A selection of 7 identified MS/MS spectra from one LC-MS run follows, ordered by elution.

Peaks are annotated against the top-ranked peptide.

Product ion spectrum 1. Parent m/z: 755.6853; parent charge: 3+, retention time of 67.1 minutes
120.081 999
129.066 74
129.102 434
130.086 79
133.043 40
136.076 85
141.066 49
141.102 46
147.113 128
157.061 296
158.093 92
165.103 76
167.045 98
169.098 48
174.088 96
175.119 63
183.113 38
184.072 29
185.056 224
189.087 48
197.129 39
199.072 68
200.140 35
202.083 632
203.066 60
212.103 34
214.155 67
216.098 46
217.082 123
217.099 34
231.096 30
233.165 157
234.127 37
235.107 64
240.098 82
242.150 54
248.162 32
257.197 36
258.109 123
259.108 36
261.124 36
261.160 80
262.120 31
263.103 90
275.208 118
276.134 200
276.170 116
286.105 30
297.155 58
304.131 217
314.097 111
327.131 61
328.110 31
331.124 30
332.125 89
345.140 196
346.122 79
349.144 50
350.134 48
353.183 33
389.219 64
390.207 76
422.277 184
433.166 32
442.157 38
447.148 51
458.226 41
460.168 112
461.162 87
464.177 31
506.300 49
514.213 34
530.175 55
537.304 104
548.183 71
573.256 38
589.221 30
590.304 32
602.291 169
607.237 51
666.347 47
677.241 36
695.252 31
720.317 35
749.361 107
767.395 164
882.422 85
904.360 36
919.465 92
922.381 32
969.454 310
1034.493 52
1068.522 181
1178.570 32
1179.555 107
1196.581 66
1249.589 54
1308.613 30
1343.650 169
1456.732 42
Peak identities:
y1 +K	147.113
y2 +K	275.208
y3 +F	422.277
y4 +D	537.304
y5 +E	666.347
y6 +T	767.395
y7 +D	882.422
y8 +S	969.454
y9 +V	1068.522
y10 +Q	1196.581
y11 +F	1343.650
y12 +I	1456.732
b2 +SN	202.083
b4 +FD	464.177
y1-H2O	129.102
y1-NH3	130.086
y2-H2O	257.197
y10-H2O	1178.570
y10-NH3	1179.555
b2-H2O	184.072
b2-NH3	185.056
b3-NH3	332.125
b4-NH3	447.148
a2	174.088
SE-CO internal	189.087
SE-H2O internal	199.072
DS internal	203.066
QI-CO internal	214.155
SE internal	217.082
TE internal	231.096
IF-CO internal	233.165
FD-CO internal	235.107
EQ-H2O internal	240.098
QI internal	242.150
EQ internal	258.109
IF internal	261.160
NF internal	262.120
FD internal	263.103
FQ internal	276.134
FK internal	276.170
SEQ-H2O internal	327.131
SEQ internal	345.140
DTE internal	346.122
FDS internal	350.134
QIF internal	389.219
SEQI internal	458.226
DSEQ internal	460.168
imm(F)	120.081
Assignment: SNFDSEQIFQVSDTEDFKK with an M+1 precursor
Probability: 0.98
Modified residues: none; Species: Treponema denticola

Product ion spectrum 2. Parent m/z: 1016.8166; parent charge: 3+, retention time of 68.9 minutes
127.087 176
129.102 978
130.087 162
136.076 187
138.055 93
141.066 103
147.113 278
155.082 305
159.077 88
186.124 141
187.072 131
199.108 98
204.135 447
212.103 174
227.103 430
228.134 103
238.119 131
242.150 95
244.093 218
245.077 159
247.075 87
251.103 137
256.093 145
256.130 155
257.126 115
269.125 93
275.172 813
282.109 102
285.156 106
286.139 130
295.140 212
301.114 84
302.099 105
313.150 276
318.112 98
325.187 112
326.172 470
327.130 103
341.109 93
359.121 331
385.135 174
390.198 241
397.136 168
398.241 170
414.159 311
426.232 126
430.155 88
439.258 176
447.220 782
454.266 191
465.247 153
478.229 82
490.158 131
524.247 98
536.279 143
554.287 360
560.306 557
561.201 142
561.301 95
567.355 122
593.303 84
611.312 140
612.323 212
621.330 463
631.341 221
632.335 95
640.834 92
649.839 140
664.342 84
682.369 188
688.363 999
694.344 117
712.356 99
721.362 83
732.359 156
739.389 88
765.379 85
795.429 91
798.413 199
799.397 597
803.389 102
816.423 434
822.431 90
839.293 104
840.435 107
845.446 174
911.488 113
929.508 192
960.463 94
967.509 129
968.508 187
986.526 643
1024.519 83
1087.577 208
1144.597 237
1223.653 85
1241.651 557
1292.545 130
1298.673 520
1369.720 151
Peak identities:
y1 +K	147.113
y2 +G	204.135
y3 +A	275.172
y4 +D	390.198
y5 +G	447.220
y6 +L	560.306
y7 +A	631.341
y8 +G	688.363
y9 +Q	816.423
y10 +I	929.508
y11 +G	986.526
y12 +T	1087.577
y13 +G	1144.597
y14 +P	1241.651
y14^2	621.330
y15 +G	1298.673
y15^2	649.839
y16 +A	1369.720
b3 +GGE	244.093
b4 +D	359.121
b5 +M	490.158
b6 +A	561.201
b8 +DY	839.293
b12	1292.545
y1-H2O	129.102
y1-NH3	130.087
y2-H2O	186.124
y9-H2O	798.413
y9-NH3	799.397
y10-H2O	911.488
y14-H2O^2	612.323
y15-H2O^2	640.834
b4-H2O	341.109
GP-CO internal	127.087
GT-H2O internal	141.066
GP internal	155.082
GT internal	159.077
GE internal	187.072
PE-CO internal	199.108
GPG internal	212.103
PE internal	227.103
PGT-H2O internal	238.119
IQ internal	242.150
ED internal	245.077
DM internal	247.075
PGT internal	256.130
QGA internal	257.126
IDG internal	286.139
GDAG internal	301.114
GED internal	302.099
GPGT internal	313.150
DMA internal	318.112
PEV internal	326.172
PGTGI internal	426.232
PEVI internal	439.258
KPEV internal	454.266
ADYK internal	478.229
imm(Y)	136.076
Assignment: GGEDMADYKPEVIDGTAGPGTGIQGALGDAGK with an M+1 precursor
Probability: 0.99
Modified residues: none; Species: Treponema denticola

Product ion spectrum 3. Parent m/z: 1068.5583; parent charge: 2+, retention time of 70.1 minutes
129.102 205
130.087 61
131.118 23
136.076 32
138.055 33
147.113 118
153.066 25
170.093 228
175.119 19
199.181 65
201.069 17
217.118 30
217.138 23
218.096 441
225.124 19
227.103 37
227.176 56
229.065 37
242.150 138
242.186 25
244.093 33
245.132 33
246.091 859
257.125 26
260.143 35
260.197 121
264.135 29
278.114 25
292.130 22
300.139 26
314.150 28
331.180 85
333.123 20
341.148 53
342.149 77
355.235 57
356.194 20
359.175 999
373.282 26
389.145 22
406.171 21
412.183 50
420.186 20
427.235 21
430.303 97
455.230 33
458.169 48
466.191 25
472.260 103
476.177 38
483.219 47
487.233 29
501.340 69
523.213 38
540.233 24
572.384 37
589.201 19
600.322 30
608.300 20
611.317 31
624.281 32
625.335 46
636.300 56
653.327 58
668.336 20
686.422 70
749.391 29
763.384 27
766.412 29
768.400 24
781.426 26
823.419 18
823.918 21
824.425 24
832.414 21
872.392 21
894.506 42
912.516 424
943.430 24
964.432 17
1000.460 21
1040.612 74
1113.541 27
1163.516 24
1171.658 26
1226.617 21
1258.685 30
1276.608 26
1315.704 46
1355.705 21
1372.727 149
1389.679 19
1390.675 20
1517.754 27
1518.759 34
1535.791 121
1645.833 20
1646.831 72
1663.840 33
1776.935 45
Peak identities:
y1 +K	147.113
y2 +L	260.197
y3 +L	373.282
y4 +G	430.303
y5 +A	501.340
y7 +NA	686.422
y9 +PE	912.516
y10 +K	1040.612
y11 +M	1171.658
y12 +S	1258.685
y13 +G	1315.704
y14 +G	1372.727
y15 +Y	1535.791
y15^2	768.400
y16 +Q	1663.840
y17 +I	1776.935
b2 +NM	246.091
b3 +I	359.175
b4 +I	472.260
b5 +Q	600.322
b6 +Y	763.384
y1-H2O	129.102
y1-NH3	130.087
y2-H2O	242.186
y9-H2O	894.506
y14-NH3	1355.705
y15-NH3	1518.759
y16-H2O	1645.833
y16-NH3	1646.831
y16-H2O^2	823.419
y16-NH3^2	823.918
b2-NH3	229.065
b3-NH3	342.149
b4-NH3	455.230
a2	218.096
a3	331.180
II-CO internal	199.181
MI-CO internal	217.138
PE internal	227.103
II internal	227.176
IQ internal	242.150
EN internal	244.093
MI internal	245.132
NAA internal	257.125
MK internal	260.143
QY-CO internal	264.135
YGG internal	278.114
QY internal	292.130
GGSM internal	333.123
PEN internal	341.148
IIQ internal	355.235
QYGG internal	406.171
PENA internal	412.183
PENAA internal	483.219
imm(Y)	136.076
y16-NH3^2 13C	824.425
Assignment: NMIIQYGGSMKPENAAGLLK with an M+1 precursor
Probability: 0.99
Modified residues: none; Species: Treponema denticola

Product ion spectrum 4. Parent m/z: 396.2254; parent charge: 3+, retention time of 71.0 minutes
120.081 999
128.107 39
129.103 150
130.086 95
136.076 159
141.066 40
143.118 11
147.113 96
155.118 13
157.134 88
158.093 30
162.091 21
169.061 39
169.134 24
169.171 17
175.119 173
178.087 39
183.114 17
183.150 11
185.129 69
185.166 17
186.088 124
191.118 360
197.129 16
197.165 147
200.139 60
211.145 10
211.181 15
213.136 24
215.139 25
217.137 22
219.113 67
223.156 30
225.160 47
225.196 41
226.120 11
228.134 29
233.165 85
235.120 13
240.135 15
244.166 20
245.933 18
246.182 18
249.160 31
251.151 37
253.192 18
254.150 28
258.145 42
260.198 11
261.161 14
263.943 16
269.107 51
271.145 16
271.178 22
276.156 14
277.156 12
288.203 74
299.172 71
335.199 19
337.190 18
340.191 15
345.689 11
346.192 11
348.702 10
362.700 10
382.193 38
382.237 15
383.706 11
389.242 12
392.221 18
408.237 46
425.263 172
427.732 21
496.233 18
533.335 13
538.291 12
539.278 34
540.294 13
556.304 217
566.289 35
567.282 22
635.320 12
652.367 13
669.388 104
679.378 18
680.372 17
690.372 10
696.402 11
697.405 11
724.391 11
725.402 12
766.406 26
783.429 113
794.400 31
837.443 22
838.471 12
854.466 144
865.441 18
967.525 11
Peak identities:
y1 +R	175.119
y2 +I	288.203
y3 +H	425.263
y3^2	213.136
y4 +M	556.304
y5 +L	669.388
y5^2	335.199
y6 +N	783.429
y6^2	392.221
y7 +A	854.466
b2 +AF	219.113
y1-NH3	158.093
y2-NH3	271.178
y3-NH3	408.237
y4-H2O	538.291
y4-NH3	539.278
y5-NH3	652.367
y6-NH3	766.406
y6-NH3^2	383.706
y7-NH3	837.443
a2	191.118
IA-CO internal	157.134
IA internal	185.129
AN internal	186.088
NL-CO internal	200.139
HI-CO internal	223.156
NL internal	228.134
FI-CO internal	233.165
HI internal	251.151
FI internal	261.161
MH internal	269.107
IAN internal	299.172
LMH internal	382.193
NLMH internal	496.233
imm(F)	120.081
Assignment: AFIANLMHIR with an M+1 precursor
Probability: 0.99
Modified residues: none; Species: Treponema denticola

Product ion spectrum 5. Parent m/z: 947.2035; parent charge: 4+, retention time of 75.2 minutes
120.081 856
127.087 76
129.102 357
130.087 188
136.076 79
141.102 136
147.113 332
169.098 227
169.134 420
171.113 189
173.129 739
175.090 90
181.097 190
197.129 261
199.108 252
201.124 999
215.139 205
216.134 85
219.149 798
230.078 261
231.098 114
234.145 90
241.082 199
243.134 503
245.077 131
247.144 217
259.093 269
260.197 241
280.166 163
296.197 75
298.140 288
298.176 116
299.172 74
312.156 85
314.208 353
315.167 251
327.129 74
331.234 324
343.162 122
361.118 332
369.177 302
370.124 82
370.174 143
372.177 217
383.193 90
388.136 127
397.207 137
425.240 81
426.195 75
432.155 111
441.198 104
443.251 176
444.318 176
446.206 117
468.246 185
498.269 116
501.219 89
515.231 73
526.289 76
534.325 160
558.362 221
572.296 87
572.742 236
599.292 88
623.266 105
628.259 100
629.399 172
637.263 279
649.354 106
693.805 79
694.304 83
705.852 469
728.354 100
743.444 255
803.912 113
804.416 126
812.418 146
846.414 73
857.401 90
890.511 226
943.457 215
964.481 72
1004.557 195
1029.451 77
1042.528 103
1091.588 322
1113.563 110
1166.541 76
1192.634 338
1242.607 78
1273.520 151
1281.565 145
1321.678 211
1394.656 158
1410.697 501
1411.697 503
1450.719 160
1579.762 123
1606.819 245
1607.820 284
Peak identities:
y1 +K	147.113
y5	534.325
y6 +D	649.354
y7 +Y	812.418
y8 +M	943.457
y9 +V	1042.528
y10 +A	1113.563
y11 +E	1242.607
y13 +PA	1410.697
y13^2	705.852
y15 +PV	1606.819
y15^2	803.912
b2 +FV	247.144
y1-H2O	129.102
y1-NH3	130.087
a2	219.149
GGD internal	230.078
VPT-H2O internal	280.166
PAE internal	298.140
VPT internal	298.176
GGDI internal	343.162
MGGD internal	361.118
PAEA internal	369.177
PTGN internal	370.174
GDIP internal	383.193
VPAE internal	397.207
DIPV internal	425.240
PAEAV internal	468.246
PTGNK internal	498.269
imm(F)	120.081
imm(Y)	136.076
y15^2 13C	804.416
y13 13C	1411.697
y15 13C	1607.820
Assignment: FVPTGNKTEEGDDELAMGGDIPVPAEAVMYDTASKK with an M+3 precursor
Probability: 0.85
Alternatives: other, 0.15
Modified residues: none; Species: Treponema denticola

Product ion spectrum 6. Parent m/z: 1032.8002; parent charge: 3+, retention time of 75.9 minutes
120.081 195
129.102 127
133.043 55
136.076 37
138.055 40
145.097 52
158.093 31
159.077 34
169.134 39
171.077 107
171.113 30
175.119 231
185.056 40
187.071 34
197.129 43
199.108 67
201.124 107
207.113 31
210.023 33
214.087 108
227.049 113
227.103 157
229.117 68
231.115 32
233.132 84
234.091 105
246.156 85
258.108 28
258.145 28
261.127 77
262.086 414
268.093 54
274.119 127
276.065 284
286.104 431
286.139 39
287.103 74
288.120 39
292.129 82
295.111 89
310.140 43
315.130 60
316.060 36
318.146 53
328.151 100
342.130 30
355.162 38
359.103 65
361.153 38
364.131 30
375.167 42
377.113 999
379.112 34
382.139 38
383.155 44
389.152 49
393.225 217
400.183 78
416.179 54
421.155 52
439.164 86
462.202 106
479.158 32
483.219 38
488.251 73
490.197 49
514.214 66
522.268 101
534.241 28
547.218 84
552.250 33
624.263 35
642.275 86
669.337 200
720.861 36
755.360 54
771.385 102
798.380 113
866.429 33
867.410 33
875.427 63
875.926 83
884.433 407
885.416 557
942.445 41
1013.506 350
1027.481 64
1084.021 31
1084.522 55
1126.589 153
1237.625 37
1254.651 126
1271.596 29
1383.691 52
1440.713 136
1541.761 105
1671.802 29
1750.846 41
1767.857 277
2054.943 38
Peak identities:
y1 +R	175.119
y2 +A	246.156
y3 +F	393.225
y4 +E	522.268
y5 +F	669.337
y6 +E	798.380
y7 +S	885.416
y8 +K	1013.506
y9 +I	1126.589
y10 +Q	1254.651
y11 +E	1383.691
y12 +G	1440.713
y12^2	720.861
y13 +T	1541.761
y13^2	771.385
y15 +PE	1767.857
y15^2	884.433
y18^2 +GND	1027.481
y19^2 +L	1084.021
b2 +TC[Carbamidomethyl]	262.086
b3 +D	377.113
b4 +I	490.197
b5 +G	547.218
y1-NH3	158.093
y10-NH3	1237.625
y15-NH3	1750.846
y15-H2O^2	875.427
y15-NH3^2	875.926
b3-H2O	359.103
a2	234.091
a4	462.202
TG internal	159.077
IG internal	171.113
GE internal	187.071
PE-CO internal	199.108
DI-CO internal	201.124
PE internal	227.103
DI internal	229.117
M[Oxidation]L-CO internal	233.132
EQ internal	258.108
IGS internal	258.145
M[Oxidation]L internal	261.127
GSF-H2O internal	274.119
C[Carbamidomethyl]D internal	276.065
DIG internal	286.139
ETG internal	288.120
GSF internal	292.129
FM[Oxidation] internal	295.111
PET-H2O internal	310.140
GEQ internal	315.130
M[Oxidation]LG internal	318.146
PET internal	328.151
DPE internal	342.130
C[Carbamidomethyl]DI internal	389.152
LGND internal	400.183
TGEQ internal	416.179
GSFM[Oxidation] internal	439.164
PETGE internal	514.214
PETGEQ internal	642.275
imm(F)	120.081
imm(C(cam))	133.043
y19^2 13C	1084.522
Assignment: TC[Carbamidomethyl]DIGSFM[Oxidation]LGNDPETGEQIKSEFEFAR with an M+2 precursor
Probability: 0.99
Modified residues: carbamidomethylation on C2 and oxidation on M8; Species: Treponema denticola

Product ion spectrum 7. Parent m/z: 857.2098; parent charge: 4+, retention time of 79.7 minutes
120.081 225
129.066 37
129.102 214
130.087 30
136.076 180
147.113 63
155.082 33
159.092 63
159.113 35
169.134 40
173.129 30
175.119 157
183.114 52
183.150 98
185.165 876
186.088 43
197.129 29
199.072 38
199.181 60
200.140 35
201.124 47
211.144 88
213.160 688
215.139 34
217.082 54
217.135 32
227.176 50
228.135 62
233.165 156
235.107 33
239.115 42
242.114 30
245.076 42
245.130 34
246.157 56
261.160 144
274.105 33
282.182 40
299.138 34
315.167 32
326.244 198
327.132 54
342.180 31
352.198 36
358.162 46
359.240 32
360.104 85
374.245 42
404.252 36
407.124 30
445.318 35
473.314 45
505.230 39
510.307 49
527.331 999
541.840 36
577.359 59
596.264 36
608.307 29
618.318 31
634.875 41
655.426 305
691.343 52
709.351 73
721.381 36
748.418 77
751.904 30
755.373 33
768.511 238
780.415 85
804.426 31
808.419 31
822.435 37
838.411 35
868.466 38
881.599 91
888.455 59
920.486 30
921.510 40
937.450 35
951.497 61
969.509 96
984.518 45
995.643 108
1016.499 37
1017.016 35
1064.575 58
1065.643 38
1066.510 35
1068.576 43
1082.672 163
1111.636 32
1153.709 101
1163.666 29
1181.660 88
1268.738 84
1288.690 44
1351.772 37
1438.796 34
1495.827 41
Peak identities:
y1 +R	175.119
y2 +A	246.157
y3 +L	359.240
y5 +PA	527.331
y6 +K	655.426
y7 +L	768.511
y8 +L	881.599
y9 +N	995.643
y10 +S	1082.672
y10^2	541.840
y11 +A	1153.709
y11^2	577.359
y12 +D	1268.738
y12^2	634.875
y14^2 +SM[Oxidation]	751.904
y15^2 +G	780.415
y17^2 +SE	888.455
b2 +VI	213.160
b3 +L	326.244
b4 +F	473.314
b10	1181.660
y5-NH3	510.307
y10-NH3	1065.643
y13-CH4SO	1351.772
y15-CH4SO	1495.827
y15-CH4SO^2	748.418
a2	185.165
a4	445.318
GA internal	129.066
GAG internal	186.088
TL-H2O internal	197.129
SE-H2O internal	199.072
IL-CO internal	199.181
NL-CO internal	200.140
TL internal	215.139
SE internal	217.082
IL internal	227.176
NL internal	228.135
LF-CO internal	233.165
HT internal	239.115
DE internal	245.076
LF internal	261.160
SEG internal	274.105
PAL internal	282.182
SNL internal	315.167
LHT internal	352.198
IDE internal	358.162
ILF internal	374.245
GSM[Oxidation]D internal	407.124
FIDE internal	505.230
imm(F)	120.081
Assignment: VILFIDELHTLVGAGASEGSM[Oxidation]DASNLLKPALAR with an M+1 precursor
Probability: 0.99
Modified residues: oxidation on M21; Species: Treponema denticola

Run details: Species of origin: Treponema denticola ATCC 35405. Sample conditions: strain: ATCC 35405. The peptides result from digestion with trypsin. Acquired on Q Exactive with HCD.